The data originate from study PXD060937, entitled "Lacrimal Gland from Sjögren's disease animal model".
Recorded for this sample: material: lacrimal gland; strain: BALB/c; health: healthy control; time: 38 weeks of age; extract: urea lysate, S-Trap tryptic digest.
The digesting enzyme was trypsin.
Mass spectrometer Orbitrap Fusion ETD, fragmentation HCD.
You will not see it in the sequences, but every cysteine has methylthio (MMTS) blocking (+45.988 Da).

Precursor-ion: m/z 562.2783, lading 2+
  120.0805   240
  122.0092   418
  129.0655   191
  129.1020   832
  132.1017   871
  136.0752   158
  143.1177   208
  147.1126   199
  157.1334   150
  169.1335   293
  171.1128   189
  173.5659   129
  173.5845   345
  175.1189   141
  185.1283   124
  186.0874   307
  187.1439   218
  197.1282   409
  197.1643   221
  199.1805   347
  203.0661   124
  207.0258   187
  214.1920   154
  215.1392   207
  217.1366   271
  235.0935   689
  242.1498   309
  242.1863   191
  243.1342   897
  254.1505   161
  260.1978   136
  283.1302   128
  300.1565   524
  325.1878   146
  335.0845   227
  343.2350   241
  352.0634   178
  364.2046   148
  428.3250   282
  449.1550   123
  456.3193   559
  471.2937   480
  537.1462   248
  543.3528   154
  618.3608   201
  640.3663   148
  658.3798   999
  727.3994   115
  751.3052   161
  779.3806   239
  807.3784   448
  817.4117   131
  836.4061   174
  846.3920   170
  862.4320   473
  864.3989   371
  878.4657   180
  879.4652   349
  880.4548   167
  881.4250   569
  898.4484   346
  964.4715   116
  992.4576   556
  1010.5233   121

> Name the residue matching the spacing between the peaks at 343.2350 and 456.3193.
The match is leucine or isoleucine (L/I): gap 113.0843, residue mass 113.0841.

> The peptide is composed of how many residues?
The peptide is 10 residues long.

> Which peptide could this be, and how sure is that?
KITISDCGQL - near certain, 99%

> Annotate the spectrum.
132.1017,y1
214.1920,a2
242.1498,y2-H2O
242.1863,b2
243.1342,y2-NH3
300.1565,y3-NH3
335.0845,CGQ internal
343.2350,b3
352.0634,SDC internal
428.3250,a4
449.1550,y4-NH3
456.3193,b4
543.3528,b5
640.3663,b6-H2O
658.3798,b6
779.3806,a7
807.3784,b7
836.4061,a8
846.3920,b8-H2O
864.3989,b8
992.4576,b9

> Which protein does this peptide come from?
Peptidyl-prolyl cis-trans isomerase A (Ppia, P17742), residues 155 to 164.

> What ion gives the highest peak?
The annotation at m/z 658.3798 is b6, which stands for the first 6 residues (KITISD), charge 1+.

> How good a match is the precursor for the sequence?
Calculated m/z: 562.2779; error: +0.6 ppm.

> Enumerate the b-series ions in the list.
b2, b3, b4, b5, b6, b7, b8 and b9.